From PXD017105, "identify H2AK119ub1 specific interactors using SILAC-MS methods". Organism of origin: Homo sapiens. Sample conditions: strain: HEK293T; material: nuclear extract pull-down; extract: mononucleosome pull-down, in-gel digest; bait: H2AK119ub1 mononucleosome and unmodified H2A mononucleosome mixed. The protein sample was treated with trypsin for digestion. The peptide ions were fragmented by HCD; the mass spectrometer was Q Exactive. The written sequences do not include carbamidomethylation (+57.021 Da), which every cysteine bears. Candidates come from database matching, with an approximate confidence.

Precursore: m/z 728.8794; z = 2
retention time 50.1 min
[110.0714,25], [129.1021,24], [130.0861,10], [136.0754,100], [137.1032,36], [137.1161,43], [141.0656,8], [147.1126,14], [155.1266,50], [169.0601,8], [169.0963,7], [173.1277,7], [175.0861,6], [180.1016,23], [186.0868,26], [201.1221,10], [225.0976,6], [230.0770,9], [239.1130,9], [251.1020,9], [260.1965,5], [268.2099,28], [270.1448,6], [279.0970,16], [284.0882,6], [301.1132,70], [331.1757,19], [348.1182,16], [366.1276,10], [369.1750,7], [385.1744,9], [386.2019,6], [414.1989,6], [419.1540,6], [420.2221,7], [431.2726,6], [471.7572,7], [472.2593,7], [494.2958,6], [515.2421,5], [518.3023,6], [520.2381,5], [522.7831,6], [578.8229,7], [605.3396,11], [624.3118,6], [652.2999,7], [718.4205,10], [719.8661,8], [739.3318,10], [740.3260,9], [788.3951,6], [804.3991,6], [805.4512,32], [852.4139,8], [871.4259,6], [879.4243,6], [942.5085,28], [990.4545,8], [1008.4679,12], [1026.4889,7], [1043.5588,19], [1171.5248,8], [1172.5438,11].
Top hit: ANDLTHSLSSYLK(+8) (almost certain)
PTMs: a heavy SILAC label on K13; Chemical formula: C57[13C]6H101N15[15N]2O22; Mass error: -0.5 ppm; Bonds covered: 11 of 12; Protein's organism: Homo sapiens; Precursor neutral mass: 1455.744 Da; Stretches of unproven order: A1-N2
Peak assignments: {"Imm-H": 110.0714, "Imm-Y": 136.0754, "y1-H2O": 137.1161, "y1": 155.1266, "b2-NH3": 169.0601, "int(SL-CO)": 173.1277, "b2": 186.0868, "int(SL)": 201.1221, "int(HS)": 225.0976, "int(ND)": 230.0770, "int(TH)": 239.1130, "int(SY)": 251.1020, "y2": 268.2099, "b3-NH3": 284.0882, "b3": 301.1132, "a4": 386.2019, "b4": 414.1989, "y3": 431.2726, "y8++": 471.7572, "y8++ M+1": 472.2593, "b5": 515.2421, "y4": 518.3023, "y10++": 578.8229, "y5": 605.3396, "a6": 624.3118, "b6": 652.2999, "y6": 718.4205, "p-H2O++": 719.8661, "b7": 739.3318, "y7": 805.4512, "b8": 852.4139, "y8": 942.5085, "b10-H2O": 1008.4679, "b10": 1026.4889, "y9": 1043.5588, "b11-H2O": 1171.5248}